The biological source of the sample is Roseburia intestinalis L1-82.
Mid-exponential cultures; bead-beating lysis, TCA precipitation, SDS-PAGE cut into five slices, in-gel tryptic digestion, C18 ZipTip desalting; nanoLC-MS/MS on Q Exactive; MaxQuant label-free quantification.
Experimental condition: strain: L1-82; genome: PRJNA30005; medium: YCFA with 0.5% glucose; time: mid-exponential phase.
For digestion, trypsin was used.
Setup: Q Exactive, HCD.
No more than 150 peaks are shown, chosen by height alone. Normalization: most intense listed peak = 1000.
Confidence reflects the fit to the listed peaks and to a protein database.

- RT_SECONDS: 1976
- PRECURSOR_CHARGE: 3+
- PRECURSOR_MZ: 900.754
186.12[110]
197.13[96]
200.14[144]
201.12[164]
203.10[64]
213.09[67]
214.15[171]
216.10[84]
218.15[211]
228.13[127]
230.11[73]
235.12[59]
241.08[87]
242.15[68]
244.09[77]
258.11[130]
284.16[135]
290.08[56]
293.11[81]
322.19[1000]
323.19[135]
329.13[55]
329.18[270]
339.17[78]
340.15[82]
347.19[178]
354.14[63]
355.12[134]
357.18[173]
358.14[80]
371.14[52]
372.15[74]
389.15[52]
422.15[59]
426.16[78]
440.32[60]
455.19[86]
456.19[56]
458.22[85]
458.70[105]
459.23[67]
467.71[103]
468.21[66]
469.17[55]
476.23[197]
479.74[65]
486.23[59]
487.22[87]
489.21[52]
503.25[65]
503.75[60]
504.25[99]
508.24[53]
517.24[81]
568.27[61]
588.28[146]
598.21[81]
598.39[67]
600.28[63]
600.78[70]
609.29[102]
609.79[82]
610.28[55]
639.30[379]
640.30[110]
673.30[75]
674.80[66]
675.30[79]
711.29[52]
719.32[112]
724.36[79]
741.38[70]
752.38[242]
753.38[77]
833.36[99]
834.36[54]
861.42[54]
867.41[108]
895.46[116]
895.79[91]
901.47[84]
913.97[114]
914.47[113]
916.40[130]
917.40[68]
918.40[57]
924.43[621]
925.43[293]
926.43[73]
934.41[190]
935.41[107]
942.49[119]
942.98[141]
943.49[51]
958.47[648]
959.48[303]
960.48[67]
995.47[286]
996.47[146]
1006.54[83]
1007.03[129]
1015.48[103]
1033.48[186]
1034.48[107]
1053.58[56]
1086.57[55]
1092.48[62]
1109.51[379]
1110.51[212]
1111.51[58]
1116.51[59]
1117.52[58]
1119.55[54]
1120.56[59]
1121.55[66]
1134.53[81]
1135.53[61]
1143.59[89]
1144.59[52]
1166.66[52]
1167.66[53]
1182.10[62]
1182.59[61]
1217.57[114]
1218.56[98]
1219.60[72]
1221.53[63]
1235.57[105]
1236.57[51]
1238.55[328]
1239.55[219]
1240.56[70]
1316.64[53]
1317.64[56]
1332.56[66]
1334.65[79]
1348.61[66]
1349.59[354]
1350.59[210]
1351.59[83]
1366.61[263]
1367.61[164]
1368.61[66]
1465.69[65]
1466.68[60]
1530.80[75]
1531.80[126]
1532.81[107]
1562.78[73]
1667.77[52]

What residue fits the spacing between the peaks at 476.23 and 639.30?
The gap amounts to 163.07; the matching residue is tyrosine (Y) at residue mass 163.06.

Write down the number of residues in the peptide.
It contains 24 residues.

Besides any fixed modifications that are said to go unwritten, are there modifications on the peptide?
Yep: carbamidomethylation on C4.

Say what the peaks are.
| m/z | ion |
|---|---|
| 218.15 | y2+ +AK |
| 347.19 | y3+ +E |
| 476.23 | y4+ +E |
| 639.30 | y5+ +Y |
| 752.38 | y6+ +I |
| 867.41 | y7+ +D |
| 924.43 | y8+ +G |
| 995.47 | y9+ +A |
| 1109.51 | y10+ +N |
| 1238.55 | y11+ +E |
| 1366.61 | y12+ +Q |
| 1465.69 | y13+ +V |
| 1667.77 | y15+ +TT |
| 200.14 | b2+ +AK |
| 329.18 | b3+ +E |
| 489.21 | b4+ +C(cam) |
| 588.28 | b5+ +V |
| 719.32 | b6+ +M |
| 833.36 | b7+ +N |
| 934.41 | b8+ +T |
| 467.71 | b8++ |
| 1033.48 | b9+ +V |
| 517.24 | b9++ |
| 1134.53 | b10+ +T |
| 1235.57 | b11+ +T |
| 1334.65 | b12+ +V |
| 201.12 | y2-NH3+ |
| 458.22 | y4-H2O+ |
| 1092.48 | y10-NH3+ |
| 1221.53 | y11-NH3+ |
| 1348.61 | y12-H2O+ |
| 1349.59 | y12-NH3+ |
| 674.80 | y12-H2O++ |
| 916.40 | b8-H2O+ |
| 458.70 | b8-H2O++ |
| 508.24 | b9-H2O++ |
| 1116.51 | b10-H2O+ |
| 1217.57 | b11-H2O+ |
| 609.29 | b11-H2O++ |
| 1316.64 | b12-H2O+ |
| 203.10 | internal-TT |
| 216.10 | internal-NT |
| 228.13 | internal-VQ |
| 230.11 | internal-QE-CO |
| 244.09 | internal-EN |
| 258.11 | internal-QE |
| 290.08 | internal-EC(cam) |
| 293.11 | internal-YE |
| 339.17 | internal-VQE-H2O |
| 354.14 | internal-QEN-H2O |
| 357.18 | internal-VQE |
| 358.14 | internal-NAGD |
| 371.14 | internal-EC(cam)V-H2O |
| 372.15 | internal-QEN |
| 389.15 | internal-EC(cam)V |
| 422.15 | internal-YEE |
| 468.21 | b8++ isotope |
| 609.79 | b11-H2O++ isotope |
| 640.30 | y5+ isotope |
| 675.30 | y12-H2O++ isotope |
| 753.38 | y6+ isotope |
| 834.36 | b7+ isotope |
| 917.40 | b8-H2O+ isotope |
| 918.40 | b8-H2O+ 2nd isotope |
| 925.43 | y8+ isotope |
| 926.43 | y8+ 2nd isotope |
| 935.41 | b8+ isotope |
| 996.47 | y9+ isotope |
| 1034.48 | b9+ isotope |
| 1110.51 | y10+ isotope |
| 1111.51 | y10+ 2nd isotope |
| 1117.52 | b10-H2O+ isotope |
| 1135.53 | b10+ isotope |
| 1218.56 | b11-H2O+ isotope |
| 1236.57 | b11+ isotope |
| 1239.55 | y11+ isotope |
| 1240.56 | y11+ 2nd isotope |
| 1317.64 | b12-H2O+ isotope |
| 1350.59 | y12-NH3+ isotope |
| 1351.59 | y12-NH3+ 2nd isotope |
| 1367.61 | y12+ isotope |
| 1368.61 | y12+ 2nd isotope |
| 1466.68 | y13+ isotope |

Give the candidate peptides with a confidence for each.
AKEC(cam)VMNTVTTVQENAGDIYEEAK - 0.99

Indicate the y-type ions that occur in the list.
y2, y3, y4, y5, y6, y7, y8, y9, y10, y11, y12, y13 and y15.